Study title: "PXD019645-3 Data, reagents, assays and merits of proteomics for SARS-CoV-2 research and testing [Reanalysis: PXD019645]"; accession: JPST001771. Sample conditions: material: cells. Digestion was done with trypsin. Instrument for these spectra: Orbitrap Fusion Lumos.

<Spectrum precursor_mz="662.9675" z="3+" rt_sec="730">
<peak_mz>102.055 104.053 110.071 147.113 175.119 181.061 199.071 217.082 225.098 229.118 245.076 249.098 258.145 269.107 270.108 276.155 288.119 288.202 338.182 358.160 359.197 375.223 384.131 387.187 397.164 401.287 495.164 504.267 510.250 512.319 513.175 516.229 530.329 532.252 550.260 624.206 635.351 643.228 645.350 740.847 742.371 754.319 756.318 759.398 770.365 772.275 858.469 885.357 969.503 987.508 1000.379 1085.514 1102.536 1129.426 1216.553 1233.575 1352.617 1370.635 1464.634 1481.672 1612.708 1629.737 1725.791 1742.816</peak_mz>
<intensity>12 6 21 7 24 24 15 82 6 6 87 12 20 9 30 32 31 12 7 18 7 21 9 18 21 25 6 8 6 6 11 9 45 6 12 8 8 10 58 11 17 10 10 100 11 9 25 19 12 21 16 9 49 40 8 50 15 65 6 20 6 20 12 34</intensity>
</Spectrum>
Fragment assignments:
175.12 → y1
288.20 → y2
401.29 → y3
530.33 → y4
645.35 → y5
759.40 → y6
858.47 → y7
987.51 → y8
1102.54 → y9
1233.58 → y10
1370.64 → y11
1629.74 → y13
1742.82 → y14
245.08 → b2
358.16 → b3
754.32 → b6
885.36 → b7
1000.38 → b8
1129.43 → b9
512.32 → y4-H2O
742.37 → y6-NH3
969.50 → y8-H2O
1085.51 → y9-NH3
1216.55 → y10-NH3
1352.62 → y11-H2O
1481.67 → y12-NH3
740.85 → y12-H2O++
1612.71 → y13-NH3
1725.79 → y14-NH3
217.08 → a2
229.12 → int(EV)
269.11 → int(HM)
384.13 → int(HMD)
397.16 → int(MQH)
510.25 → int(LMQH)
513.18 → int(HMDE)
102.06 → imm(E)
104.05 → imm(M)
110.07 → imm(H)
First choice: DELMQHMDEVNDELIR
ID confidence: near certain
Molecular formula: C81H131N23O31S2; Calculated mass: 1985.8823 Da; Explained intensity: 75%; Bonds covered: 13 of 15